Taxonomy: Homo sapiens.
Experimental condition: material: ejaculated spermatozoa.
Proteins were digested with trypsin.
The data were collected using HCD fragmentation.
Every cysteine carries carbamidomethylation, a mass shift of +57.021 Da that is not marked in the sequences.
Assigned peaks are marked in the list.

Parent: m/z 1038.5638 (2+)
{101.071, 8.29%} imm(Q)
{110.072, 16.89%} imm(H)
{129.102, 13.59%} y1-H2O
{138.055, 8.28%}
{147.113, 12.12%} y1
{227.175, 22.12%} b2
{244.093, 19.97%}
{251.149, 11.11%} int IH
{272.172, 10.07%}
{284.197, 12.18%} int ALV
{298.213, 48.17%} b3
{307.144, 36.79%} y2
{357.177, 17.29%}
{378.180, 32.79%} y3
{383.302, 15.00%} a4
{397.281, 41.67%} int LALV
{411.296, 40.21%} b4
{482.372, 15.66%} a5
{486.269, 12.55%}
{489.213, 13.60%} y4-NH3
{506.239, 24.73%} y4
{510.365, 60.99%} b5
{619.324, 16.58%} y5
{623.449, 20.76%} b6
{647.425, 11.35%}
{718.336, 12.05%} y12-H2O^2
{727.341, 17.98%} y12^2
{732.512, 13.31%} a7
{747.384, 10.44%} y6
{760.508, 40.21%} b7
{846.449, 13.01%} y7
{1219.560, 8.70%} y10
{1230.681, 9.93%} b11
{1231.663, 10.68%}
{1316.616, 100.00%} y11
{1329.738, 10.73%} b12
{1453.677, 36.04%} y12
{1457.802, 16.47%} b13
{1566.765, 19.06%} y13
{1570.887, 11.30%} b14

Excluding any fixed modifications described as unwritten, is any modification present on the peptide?
No reportable modification.

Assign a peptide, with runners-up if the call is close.
LLALVIHPEEDVQIQACK, 99%

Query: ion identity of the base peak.
The peak at m/z 1316.616 belongs to y11, i.e. the last 11 residues (PEEDVQIQACK), charge 1+.

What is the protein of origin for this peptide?
Armadillo repeat-containing protein 12 (ARMC12, Q5T9G4), residues 294 to 311.

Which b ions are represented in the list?
b2, b3, b4, b5, b6, b7, b11, b12, b13 and b14.